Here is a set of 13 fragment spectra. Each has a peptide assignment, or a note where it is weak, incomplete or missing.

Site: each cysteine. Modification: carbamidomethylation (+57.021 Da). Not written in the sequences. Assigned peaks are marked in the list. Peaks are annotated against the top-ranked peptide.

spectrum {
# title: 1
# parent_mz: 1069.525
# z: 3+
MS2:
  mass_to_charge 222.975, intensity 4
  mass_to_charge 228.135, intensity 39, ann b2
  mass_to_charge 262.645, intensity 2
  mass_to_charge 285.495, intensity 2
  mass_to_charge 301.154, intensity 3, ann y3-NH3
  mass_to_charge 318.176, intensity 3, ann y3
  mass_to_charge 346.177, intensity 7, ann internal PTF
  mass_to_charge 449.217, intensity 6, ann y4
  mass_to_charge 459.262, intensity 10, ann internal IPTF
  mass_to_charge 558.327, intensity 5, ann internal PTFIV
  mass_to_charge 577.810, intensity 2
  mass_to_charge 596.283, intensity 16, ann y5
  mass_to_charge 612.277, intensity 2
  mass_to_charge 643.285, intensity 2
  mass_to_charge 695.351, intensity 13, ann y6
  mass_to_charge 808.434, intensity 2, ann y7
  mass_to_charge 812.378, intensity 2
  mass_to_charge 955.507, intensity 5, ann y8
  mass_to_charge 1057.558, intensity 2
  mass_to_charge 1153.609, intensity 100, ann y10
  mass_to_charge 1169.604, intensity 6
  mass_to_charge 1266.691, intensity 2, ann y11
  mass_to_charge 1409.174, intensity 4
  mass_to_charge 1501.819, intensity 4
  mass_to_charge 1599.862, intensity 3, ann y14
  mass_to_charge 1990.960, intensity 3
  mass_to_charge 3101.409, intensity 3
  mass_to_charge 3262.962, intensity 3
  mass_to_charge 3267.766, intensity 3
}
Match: LNVDDNQGVAM[Oxidation]RYDVYAIPTFIVFMNGK (90%)

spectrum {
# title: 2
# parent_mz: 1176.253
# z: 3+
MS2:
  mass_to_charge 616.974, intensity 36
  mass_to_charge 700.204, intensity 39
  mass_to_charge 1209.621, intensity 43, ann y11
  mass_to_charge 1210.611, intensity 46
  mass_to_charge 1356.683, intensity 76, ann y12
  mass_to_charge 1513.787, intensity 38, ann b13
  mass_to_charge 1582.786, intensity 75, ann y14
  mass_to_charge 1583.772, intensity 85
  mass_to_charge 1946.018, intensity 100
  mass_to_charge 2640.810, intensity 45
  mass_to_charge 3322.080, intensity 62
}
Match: NNSLGMIRWEQLAFLGNPEFGVEFSPIDFAK (60%)

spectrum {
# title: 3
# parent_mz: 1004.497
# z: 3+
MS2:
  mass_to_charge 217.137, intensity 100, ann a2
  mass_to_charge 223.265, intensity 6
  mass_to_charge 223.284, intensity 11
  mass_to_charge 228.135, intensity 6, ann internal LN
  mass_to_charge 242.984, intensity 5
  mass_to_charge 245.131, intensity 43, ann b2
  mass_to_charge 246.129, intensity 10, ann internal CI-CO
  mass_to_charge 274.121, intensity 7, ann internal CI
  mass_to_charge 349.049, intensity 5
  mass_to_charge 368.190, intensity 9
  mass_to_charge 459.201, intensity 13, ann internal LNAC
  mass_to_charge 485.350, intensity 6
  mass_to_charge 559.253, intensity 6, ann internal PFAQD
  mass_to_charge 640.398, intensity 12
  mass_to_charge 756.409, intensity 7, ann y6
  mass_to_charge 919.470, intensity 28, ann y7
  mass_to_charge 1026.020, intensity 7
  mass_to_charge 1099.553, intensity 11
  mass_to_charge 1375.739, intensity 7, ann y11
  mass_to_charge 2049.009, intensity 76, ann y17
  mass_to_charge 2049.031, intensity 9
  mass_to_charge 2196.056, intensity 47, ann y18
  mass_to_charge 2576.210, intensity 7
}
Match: MILNACIFPFAQDDSIQKYGYTFLR (90%)

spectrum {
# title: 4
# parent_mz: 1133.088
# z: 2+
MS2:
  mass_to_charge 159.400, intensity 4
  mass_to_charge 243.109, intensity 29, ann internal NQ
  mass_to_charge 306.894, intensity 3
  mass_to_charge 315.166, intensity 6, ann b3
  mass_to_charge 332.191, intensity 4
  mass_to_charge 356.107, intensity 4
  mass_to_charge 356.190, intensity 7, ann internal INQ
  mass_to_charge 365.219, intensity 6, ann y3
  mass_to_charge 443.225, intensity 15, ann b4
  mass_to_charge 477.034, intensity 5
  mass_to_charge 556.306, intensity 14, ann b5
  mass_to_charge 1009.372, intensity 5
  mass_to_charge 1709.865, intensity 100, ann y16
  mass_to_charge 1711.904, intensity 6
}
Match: SINQLPLVDEGGRYAGMVFAK (60%)

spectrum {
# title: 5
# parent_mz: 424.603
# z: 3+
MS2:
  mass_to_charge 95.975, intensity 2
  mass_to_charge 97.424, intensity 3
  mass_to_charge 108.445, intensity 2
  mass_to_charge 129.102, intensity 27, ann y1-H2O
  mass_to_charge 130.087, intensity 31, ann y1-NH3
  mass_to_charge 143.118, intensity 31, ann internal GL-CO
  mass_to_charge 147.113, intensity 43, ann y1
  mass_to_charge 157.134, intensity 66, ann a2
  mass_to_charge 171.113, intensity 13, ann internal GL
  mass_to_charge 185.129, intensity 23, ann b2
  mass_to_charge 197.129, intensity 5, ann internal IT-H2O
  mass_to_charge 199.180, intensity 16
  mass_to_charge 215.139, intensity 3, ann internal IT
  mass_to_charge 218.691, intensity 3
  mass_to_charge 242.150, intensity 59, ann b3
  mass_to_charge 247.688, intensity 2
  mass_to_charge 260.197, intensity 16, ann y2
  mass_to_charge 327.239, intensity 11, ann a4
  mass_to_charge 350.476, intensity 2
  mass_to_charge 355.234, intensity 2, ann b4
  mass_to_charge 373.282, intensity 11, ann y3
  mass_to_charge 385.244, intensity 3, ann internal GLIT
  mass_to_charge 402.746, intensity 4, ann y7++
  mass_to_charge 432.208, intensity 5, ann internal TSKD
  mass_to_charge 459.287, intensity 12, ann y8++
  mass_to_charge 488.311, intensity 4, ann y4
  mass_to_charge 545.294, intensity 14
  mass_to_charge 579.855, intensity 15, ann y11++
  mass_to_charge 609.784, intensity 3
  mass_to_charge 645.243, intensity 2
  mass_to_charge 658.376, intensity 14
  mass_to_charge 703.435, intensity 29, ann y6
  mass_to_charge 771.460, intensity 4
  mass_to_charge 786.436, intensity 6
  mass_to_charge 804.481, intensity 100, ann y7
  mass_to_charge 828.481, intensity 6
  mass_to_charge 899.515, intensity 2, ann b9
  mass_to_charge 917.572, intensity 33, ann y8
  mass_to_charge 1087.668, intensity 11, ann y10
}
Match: IAGLITSKDILK (99%)

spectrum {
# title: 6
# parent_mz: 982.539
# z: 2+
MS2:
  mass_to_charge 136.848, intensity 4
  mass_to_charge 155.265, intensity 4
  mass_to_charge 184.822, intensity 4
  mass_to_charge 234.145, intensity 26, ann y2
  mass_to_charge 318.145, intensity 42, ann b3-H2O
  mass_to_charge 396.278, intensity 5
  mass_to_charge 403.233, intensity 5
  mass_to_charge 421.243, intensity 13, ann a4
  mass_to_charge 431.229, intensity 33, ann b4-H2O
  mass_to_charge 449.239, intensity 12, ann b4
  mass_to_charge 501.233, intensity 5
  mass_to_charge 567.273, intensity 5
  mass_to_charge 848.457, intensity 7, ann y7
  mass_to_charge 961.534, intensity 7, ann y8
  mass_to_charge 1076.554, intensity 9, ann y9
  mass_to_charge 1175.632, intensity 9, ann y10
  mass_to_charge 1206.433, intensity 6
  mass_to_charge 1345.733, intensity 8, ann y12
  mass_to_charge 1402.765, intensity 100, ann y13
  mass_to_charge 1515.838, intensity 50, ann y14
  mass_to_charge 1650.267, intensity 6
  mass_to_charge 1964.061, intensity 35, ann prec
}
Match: FTSIIGGLVDIIERTDSK (90%)

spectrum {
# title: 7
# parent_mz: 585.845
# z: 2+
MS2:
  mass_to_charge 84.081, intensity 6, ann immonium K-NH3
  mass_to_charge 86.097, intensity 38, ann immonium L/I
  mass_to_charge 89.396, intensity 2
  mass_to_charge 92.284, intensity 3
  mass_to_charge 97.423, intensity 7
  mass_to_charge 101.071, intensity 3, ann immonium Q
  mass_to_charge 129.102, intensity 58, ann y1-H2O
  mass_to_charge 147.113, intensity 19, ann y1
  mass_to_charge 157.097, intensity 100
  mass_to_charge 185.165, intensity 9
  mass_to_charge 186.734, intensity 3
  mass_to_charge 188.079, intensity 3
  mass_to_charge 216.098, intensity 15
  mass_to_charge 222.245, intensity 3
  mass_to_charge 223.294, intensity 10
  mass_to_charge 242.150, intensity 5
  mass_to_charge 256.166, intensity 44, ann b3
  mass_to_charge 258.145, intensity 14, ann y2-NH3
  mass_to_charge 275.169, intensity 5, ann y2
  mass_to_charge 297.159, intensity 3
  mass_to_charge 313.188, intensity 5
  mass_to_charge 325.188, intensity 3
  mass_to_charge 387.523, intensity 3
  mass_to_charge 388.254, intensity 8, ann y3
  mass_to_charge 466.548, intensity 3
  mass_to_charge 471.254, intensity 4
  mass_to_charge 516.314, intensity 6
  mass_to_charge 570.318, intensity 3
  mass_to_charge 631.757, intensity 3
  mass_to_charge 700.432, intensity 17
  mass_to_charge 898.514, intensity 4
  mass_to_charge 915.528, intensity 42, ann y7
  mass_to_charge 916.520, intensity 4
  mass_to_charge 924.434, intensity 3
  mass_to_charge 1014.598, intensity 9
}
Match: ALAELERLQK (90%)

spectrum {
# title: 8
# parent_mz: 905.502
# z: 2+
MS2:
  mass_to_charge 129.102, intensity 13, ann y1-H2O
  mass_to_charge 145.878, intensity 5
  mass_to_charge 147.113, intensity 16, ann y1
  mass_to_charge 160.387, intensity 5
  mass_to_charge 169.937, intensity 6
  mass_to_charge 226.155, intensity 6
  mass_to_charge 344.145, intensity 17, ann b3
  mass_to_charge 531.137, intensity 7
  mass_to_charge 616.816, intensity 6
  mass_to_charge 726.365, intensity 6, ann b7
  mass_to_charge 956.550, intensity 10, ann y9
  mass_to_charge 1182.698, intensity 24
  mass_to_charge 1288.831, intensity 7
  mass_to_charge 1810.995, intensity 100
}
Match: VEDIATPKPSGEQVLVK (90%)

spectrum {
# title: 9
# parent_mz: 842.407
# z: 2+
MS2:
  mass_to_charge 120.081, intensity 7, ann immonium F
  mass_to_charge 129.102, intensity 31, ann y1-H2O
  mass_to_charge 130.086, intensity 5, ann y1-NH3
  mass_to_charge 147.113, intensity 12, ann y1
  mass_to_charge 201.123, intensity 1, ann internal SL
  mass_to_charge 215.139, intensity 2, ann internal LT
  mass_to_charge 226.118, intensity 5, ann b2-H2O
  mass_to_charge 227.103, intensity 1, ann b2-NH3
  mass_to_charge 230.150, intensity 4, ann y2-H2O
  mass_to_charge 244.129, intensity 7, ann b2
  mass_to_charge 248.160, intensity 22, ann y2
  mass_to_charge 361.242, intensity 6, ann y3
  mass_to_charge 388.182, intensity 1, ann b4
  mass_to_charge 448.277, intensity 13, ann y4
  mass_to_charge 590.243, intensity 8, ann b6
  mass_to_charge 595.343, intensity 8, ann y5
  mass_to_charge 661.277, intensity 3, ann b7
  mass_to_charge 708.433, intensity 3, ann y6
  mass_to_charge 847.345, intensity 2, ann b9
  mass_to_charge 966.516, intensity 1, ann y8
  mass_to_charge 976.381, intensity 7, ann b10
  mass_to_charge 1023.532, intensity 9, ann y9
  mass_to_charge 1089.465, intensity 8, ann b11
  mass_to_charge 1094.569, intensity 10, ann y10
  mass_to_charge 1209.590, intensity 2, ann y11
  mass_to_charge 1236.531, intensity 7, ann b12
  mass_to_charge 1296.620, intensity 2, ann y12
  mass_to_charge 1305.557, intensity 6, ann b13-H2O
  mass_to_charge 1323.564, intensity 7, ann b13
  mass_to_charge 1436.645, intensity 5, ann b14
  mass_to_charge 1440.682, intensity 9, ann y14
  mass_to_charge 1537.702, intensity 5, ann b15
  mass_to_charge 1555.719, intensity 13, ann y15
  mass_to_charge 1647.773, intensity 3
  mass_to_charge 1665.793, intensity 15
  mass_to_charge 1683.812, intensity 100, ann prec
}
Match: KDGSSDAGEELFSLTK (99%)

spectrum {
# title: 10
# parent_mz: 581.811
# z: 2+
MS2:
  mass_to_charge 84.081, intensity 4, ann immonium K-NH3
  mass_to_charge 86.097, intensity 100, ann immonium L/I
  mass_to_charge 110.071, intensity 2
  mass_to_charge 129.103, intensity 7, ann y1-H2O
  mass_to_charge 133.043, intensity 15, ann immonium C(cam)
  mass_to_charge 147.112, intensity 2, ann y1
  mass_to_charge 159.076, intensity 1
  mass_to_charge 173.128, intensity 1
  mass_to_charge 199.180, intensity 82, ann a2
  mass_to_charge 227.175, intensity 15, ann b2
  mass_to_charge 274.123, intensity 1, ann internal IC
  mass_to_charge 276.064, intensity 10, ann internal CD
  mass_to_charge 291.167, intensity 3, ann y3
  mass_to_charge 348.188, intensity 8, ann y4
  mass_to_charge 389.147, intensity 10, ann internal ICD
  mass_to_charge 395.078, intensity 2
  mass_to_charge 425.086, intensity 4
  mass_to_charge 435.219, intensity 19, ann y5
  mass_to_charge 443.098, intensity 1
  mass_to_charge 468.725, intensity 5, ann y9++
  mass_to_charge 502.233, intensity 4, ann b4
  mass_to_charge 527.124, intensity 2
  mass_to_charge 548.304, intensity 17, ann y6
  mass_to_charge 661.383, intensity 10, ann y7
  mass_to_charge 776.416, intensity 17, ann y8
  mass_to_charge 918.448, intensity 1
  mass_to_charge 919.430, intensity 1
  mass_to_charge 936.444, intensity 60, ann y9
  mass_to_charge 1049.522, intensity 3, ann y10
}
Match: LICDILSGGSK (99%)

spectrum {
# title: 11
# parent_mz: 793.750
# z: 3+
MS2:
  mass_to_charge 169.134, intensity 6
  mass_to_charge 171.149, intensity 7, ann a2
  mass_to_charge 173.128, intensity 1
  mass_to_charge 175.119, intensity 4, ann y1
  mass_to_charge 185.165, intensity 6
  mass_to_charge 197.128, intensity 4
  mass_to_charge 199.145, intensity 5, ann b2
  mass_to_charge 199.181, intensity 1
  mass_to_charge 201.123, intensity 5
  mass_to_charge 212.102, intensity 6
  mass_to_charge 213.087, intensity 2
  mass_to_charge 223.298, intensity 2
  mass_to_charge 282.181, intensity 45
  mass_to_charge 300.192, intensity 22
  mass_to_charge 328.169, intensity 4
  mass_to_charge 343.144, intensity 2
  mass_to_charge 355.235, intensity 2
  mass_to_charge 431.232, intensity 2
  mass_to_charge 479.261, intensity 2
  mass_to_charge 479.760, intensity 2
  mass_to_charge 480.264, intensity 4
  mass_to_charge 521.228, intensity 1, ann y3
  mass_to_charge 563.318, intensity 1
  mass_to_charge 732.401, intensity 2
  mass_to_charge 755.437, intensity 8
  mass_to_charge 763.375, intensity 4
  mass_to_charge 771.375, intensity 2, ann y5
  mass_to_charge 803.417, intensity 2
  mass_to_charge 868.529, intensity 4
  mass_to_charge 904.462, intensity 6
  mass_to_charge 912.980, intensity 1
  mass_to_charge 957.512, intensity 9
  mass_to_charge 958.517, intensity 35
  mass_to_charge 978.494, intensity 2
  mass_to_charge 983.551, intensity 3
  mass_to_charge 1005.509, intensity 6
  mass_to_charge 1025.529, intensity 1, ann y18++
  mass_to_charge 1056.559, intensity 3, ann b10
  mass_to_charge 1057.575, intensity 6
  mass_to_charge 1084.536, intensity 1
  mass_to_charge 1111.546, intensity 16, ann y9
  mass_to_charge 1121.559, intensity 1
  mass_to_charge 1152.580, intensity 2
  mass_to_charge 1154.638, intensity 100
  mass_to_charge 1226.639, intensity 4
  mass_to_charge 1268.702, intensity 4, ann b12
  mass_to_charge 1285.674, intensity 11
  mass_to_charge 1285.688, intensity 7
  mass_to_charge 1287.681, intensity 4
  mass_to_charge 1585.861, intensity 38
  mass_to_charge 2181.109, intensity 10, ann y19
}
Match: VVMAAEGRIEVLPGSVHLWCR (90%)

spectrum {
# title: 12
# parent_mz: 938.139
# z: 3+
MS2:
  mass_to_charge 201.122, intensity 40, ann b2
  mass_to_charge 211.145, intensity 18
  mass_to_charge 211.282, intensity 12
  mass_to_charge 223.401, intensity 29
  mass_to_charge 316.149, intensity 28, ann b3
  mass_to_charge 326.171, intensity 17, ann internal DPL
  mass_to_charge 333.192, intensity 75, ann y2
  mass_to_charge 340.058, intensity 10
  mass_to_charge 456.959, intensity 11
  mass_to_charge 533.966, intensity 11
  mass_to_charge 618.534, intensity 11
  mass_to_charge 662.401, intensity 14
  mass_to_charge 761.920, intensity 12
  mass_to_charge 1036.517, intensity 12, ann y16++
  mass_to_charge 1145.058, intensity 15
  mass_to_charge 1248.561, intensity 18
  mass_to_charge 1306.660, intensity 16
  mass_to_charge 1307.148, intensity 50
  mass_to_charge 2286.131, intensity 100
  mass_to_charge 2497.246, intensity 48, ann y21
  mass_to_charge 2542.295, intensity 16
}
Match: TVDPLAGSYYVERLTSEIEEQVWK (60%)

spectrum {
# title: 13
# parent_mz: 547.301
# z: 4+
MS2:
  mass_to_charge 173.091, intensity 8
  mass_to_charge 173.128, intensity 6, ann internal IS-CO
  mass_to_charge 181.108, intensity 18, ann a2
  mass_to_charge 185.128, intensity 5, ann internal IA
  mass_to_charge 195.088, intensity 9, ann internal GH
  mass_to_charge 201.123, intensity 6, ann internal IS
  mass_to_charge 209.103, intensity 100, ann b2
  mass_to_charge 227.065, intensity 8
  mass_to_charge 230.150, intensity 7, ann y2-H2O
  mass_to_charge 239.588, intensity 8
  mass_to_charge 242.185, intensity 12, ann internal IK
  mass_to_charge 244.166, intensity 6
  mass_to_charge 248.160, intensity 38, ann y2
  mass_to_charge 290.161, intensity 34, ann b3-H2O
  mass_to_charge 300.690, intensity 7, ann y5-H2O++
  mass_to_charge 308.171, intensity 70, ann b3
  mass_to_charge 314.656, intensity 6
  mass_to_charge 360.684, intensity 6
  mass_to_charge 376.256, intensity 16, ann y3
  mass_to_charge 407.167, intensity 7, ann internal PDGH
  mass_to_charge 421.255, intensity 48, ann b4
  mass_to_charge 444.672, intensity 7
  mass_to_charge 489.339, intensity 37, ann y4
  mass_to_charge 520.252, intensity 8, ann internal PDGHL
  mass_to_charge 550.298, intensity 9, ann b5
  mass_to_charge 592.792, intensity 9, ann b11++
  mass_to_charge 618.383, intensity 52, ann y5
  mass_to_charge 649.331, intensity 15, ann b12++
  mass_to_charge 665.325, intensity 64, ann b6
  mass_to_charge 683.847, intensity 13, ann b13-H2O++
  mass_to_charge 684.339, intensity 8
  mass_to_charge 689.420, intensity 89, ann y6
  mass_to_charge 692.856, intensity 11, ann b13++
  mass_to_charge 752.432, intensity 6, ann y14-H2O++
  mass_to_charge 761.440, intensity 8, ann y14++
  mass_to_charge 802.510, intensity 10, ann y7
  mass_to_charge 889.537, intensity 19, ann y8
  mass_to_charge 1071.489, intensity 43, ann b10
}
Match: HAVIEDPDGHLISIAEIKTK (99%)

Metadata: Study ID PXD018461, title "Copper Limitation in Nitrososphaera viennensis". Species: Nitrososphaera viennensis EN76. The proteins had been digested by trypsin. Instrument: Q Exactive Plus. Multiply charged fragments may be listed at their singly charged m/z, since the data were charge-deconvoluted.